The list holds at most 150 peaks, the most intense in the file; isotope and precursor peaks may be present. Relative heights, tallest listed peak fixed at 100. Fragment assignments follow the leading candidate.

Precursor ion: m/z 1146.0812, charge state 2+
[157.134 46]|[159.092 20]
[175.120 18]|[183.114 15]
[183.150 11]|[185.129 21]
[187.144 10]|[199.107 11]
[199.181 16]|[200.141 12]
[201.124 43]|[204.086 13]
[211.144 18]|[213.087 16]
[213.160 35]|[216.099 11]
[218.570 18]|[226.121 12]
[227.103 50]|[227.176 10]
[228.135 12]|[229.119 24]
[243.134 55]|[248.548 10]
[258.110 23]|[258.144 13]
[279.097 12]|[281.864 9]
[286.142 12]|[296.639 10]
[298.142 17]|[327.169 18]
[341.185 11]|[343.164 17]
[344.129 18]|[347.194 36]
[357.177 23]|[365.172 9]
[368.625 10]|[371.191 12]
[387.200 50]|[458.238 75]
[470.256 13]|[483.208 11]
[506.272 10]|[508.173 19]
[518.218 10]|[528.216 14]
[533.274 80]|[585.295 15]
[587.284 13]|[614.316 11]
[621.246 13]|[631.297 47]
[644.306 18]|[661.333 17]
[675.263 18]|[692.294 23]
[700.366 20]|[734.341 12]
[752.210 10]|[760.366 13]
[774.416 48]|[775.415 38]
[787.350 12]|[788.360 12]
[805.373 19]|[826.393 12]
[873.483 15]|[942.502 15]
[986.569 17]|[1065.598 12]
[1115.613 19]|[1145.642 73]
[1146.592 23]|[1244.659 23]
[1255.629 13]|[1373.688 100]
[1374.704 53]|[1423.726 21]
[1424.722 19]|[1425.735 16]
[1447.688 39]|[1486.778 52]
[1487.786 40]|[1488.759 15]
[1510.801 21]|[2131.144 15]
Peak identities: 347.19 y3 +AEK, 533.27 y4 +W, 661.33 y5 +Q, 774.42 y6 +L, 873.48 y7 +V, 986.57 y8 +I, 1115.61 y9 +E, 1244.66 y10 +E, 1373.69 y11 +E, 1486.78 y12 +I, 185.13 b2 +AL, 692.29 b6, 805.37 b7 +L, 258.14 y2-H2O, 644.31 y5-NH3, 614.32 y10-NH3++, 675.26 b6-NH3, 157.13 a2, 343.16 int(NDL), 508.17 int(YDND), 159.09 imm. W, 775.42 y6 M+1, 1487.79 y12 M+1
Call: ALYDNDLIEEEIVLQWAEK
Estimated confidence: very strong, 99%
Alternative assignments: -
Calculated mass: 2290.1369 Da | Error: +4.8 ppm | Explained intensity: 35% | Cleavages seen: 12 of 18 | Protein match: Eukaryotic translation initiation factor 5 (NEMVEDRAFT_v1g99103, A7RZU8) | Position in protein: 344-362 | Measured neutral mass: 2290.148 Da

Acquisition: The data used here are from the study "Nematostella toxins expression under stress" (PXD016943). Species sampled: Nematostella vectensis. The sample: material: whole polyps (3 females pooled); strain: North Carolina population; treatment: control (20 °C, normal conditions). Protease: trypsin. Instrument and fragmentation method: Q Exactive, HCD.